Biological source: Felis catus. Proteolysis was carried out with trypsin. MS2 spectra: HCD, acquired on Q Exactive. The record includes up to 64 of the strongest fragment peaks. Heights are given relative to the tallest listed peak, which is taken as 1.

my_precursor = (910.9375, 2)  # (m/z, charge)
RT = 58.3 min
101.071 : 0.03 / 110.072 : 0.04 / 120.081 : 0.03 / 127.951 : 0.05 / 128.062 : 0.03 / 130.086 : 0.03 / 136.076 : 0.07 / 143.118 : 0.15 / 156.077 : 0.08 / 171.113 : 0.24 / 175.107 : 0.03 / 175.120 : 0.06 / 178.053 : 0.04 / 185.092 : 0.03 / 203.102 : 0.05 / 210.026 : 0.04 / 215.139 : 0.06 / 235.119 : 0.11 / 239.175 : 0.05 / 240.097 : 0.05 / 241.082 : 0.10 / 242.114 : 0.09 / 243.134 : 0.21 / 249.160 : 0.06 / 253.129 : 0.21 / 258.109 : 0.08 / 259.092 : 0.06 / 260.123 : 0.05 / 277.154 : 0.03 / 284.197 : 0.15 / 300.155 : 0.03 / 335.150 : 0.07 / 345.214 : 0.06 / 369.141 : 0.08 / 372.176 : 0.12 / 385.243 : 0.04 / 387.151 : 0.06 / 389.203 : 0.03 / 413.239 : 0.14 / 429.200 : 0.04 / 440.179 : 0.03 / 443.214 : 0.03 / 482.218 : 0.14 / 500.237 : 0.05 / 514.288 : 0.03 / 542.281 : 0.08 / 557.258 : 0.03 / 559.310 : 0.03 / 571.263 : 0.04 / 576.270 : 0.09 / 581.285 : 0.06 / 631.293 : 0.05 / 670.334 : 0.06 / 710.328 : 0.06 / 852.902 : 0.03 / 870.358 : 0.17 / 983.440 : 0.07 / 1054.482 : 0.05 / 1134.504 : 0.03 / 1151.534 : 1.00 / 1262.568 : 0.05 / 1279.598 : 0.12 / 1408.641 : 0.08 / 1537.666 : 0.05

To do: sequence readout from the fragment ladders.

From precursor m/z 910.9375 and charge 2+, the neutral mass comes to 1819.860 Da.

y series, reading in from the C-terminus, initial value water plus a proton (19.018):
y1 175.120: +156.102 = R
y2 335.150: +160.030 = C(+57.02)
y3 482.218: +147.068 = F
y4 581.285: +99.067 = V
y5 710.328: +129.043 = E
y6 870.358: +160.030 = C(+57.02)
y7 983.440: +113.082 = L/I
y8 1054.482: +71.042 = A
y9 1151.534: +97.052 = P
y10 1279.598: +128.064 = Q
y11 1408.641: +129.043 = E
y12 1537.666: +129.025 = E
MH+ exceeds the last y ion by 283.20, corresponding to unidentified residues

Beginning at a proton (1.007), read the b ions from the N-terminus:
b2 171.113: +170.106 = a gap consistent with A + V, or G + L/I
b3 284.197: +113.084 = L/I
b4 413.239: +129.042 = E
b5 542.281: +129.042 = E
b6 670.334: +128.053 = Q

From these steps alone: [gap 170.106]LEEQPALC(cam)EVFC(cam)R. L stands for leucine or isoleucine, which have the same mass.

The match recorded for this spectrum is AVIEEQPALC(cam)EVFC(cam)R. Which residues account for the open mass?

The gap of 170.106 is AV, calculated 170.106.
Its calculated mass is 1819.860 Da, and the precursor gives 1819.860.

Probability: 0.99
Identified fragments: 101.07 (Imm-Q) | 120.08 (Imm-F) | 143.12 (a2) | 171.11 (b2) | 175.12 (y1) | 215.14 (internal-IE-CO) | 240.10 (internal-EQ-H2O) | 241.08 (internal-EE-H2O) | 243.13 (internal-IE) | 258.11 (internal-EQ) | 259.09 (internal-EE) | 284.20 (b3) | 335.15 (y2) | 369.14 (internal-EEQ-H2O) | 372.18 (internal-IEE) | 385.24 (a4) | 387.15 (internal-EEQ) | 413.24 (b4) | 482.22 (y3) | 500.24 (internal-IEEQ) | 514.29 (a5) | 542.28 (b5) | 576.27 (y9^2) | 581.29 (y4) | 631.29 (y10-H2O^2) | 670.33 (b6) | 710.33 (y5) | 870.36 (y6) | 983.44 (y7) | 1054.48 (y8) | 1134.50 (y9-NH3) | 1151.53 (y9) | 1262.57 (y10-NH3) | 1279.60 (y10) | 1408.64 (y11) | 1537.67 (y12)